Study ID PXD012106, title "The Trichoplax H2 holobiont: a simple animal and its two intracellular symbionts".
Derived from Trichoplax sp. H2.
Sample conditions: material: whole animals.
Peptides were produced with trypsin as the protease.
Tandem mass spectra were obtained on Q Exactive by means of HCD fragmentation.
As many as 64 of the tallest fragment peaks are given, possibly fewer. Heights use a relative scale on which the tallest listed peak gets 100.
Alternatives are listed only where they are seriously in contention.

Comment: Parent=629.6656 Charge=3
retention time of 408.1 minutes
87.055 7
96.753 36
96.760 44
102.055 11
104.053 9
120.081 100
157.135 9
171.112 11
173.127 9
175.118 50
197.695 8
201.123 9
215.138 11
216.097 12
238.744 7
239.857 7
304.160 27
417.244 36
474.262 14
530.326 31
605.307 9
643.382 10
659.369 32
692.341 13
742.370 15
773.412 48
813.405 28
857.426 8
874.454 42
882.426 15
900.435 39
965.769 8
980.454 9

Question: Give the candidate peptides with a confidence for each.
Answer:
* DLRDEIASLTNELLER, probability 0.99

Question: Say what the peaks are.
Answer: 175.118 -> y1; 304.160 -> y2; 417.244 -> y3; 530.326 -> y4; 659.369 -> y5; 773.412 -> y6; 874.454 -> y7; 742.370 -> b6; 813.405 -> b7; 900.435 -> b8; 857.426 -> y7-NH3; 882.426 -> b8-H2O; 201.123 -> a2; 215.138 -> int(LT); 216.097 -> int(TN); 87.055 -> N immonium; 102.055 -> E immonium

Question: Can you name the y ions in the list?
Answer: y1, y2, y3, y4, y5, y6 and y7.

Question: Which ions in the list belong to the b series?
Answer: b6, b7 and b8.